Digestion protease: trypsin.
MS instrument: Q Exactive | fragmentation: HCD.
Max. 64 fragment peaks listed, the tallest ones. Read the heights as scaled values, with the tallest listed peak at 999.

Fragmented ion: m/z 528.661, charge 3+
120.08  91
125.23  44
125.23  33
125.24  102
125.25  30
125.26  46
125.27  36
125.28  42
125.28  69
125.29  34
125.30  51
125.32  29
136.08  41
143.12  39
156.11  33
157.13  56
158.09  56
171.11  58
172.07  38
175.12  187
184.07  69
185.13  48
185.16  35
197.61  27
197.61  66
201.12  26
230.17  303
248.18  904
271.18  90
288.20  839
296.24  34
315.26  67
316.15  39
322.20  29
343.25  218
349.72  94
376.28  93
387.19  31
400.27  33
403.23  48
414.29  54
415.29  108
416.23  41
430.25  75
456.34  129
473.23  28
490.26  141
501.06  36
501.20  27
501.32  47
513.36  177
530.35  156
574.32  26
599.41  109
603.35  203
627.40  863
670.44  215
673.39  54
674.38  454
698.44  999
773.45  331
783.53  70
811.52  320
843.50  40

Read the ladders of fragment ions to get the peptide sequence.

At charge 3+, a precursor m/z of 528.661 gives a neutral mass of 1582.961 Da.

The y-ion series, read from the C-terminus, with a start of 19.018 (water plus a proton):
y1 175.12: +156.10 = R
y2 288.20: +113.08 = L/I
y3 403.23: +115.03 = D
y4 490.26: +87.03 = S
y5 603.35: +113.09 = L/I
y6 674.38: +71.03 = A
y7 773.45: +99.07 = V
Last y ion to whole peptide (MH+): 810.52 = a gap of unknown composition

From the N-terminus, the b series, with one proton (1.007) as its origin:
b1 343.25: +342.24 = L/I with the terminal +229.16
b2 456.34: +113.09 = L/I
b3 513.36: +57.02 = G
b4 627.40: +114.04 = N
b5 698.44: +71.04 = A
b6 811.52: +113.08 = L/I

The peptide matched here is [TMT6plex]-LLGNALVALSDLR; its mass is calculated as 1582.961 Da. Note that the steps do not separate L from I.

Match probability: 0.99
Peak annotations:
ion	m/z
internal-LG-CO	143.12
internal-AL-CO	157.13
y1-NH3	158.09
internal-LG	171.11
internal-GN	172.07
y1	175.12
internal-AL	185.13
internal-LS	201.12
cleaved tag	230.17
y2-NH3	271.18
y2	288.20
a1	315.26
internal-LSD	316.15
b1	343.25
internal-ALSD	387.19
y3	403.23
b2	456.34
y4-NH3	473.23
y4	490.26
b3	513.36
a4	599.41
y5	603.35
b4	627.40
a5	670.44
y6	674.38
b5	698.44
y7	773.45
a6	783.53
b6	811.52